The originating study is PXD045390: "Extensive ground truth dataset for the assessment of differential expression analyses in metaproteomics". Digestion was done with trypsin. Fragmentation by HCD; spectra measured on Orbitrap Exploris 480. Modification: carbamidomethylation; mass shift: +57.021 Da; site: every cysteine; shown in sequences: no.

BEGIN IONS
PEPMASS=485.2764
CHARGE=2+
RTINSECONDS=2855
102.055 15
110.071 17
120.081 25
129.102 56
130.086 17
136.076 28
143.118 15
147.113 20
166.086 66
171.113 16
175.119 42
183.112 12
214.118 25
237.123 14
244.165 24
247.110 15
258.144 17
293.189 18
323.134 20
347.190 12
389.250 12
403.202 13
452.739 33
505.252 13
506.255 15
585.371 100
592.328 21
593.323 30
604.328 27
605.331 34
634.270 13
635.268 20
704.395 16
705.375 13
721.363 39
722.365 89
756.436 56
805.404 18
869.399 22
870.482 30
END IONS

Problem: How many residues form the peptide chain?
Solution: 9 amino acid residues.

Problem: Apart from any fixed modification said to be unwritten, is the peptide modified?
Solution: No, none.

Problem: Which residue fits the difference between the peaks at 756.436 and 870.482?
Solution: The residue mass of asparagine (N) is 114.043, which matches the gap of 114.046.

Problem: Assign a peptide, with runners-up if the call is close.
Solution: {"VNGNPVTIR": 0.99}

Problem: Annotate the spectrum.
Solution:
* 175.119 = y1
* 389.250 = y3
* 585.371 = y5
* 293.189 = y5^2+
* 756.436 = y7
* 870.482 = y8
* 214.118 = b2

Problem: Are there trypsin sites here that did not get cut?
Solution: No.